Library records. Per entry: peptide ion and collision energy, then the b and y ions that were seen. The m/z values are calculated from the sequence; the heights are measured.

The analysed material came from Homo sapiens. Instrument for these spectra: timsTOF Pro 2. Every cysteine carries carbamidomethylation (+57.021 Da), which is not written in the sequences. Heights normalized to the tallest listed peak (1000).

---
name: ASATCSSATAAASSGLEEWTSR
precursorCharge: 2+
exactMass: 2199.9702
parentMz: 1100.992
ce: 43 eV
mz: [262.151, 578.224, 678.321, 807.363, 920.447, 977.469, 979.415, 1050.452, 1064.501, 1137.484, 1151.533, 1222.570, 1224.516, 1293.607, 1364.644, 1465.692]
intensity: [938, 837, 888, 825, 513, 1000, 112, 800, 288, 638, 462, 638, 675, 363, 150, 400]
annotation: ["y2+", "b6+", "y5+", "y6+", "y7+", "y8+", "b11+", "b12+", "y9+", "b13+", "y10+", "y11+", "b14+", "y12+", "y13+", "y14+"]

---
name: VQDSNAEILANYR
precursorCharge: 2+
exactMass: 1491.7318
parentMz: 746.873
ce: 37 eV
mz: [338.182, 452.225, 523.262, 544.236, 615.273, 636.346, 749.430, 878.473, 1150.585, 1265.612]
intensity: [1000, 798, 667, 512, 798, 619, 107, 655, 274, 833]
annotation: ["y2+", "y3+", "y4+", "b5+", "b6+", "y5+", "y6+", "y7+", "y10+", "y11+"]

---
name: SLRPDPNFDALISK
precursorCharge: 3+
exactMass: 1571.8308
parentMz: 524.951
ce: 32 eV
mz: [234.145, 347.229, 357.224, 460.313, 531.350, 569.304, 646.377, 666.357, 780.400, 793.445, 907.488, 927.468, 1042.495]
intensity: [335, 59, 429, 371, 323, 653, 824, 229, 1000, 153, 406, 253, 182]
annotation: ["y2+", "y3+", "b3+", "y4+", "y5+", "b5+", "y6+", "b6+", "b7+", "y7+", "y8+", "b8+", "b9+"]

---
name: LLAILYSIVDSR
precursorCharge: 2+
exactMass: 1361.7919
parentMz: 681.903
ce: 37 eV
mz: [227.175, 262.151, 298.213, 377.178, 411.297, 476.246, 589.330, 676.362, 839.426, 952.510, 1065.594, 1136.631]
intensity: [966, 551, 959, 612, 361, 517, 238, 1000, 551, 388, 204, 898]
annotation: ["b2+", "y2+", "b3+", "y3+", "b4+", "y4+", "y5+", "y6+", "y7+", "y8+", "y9+", "y10+"]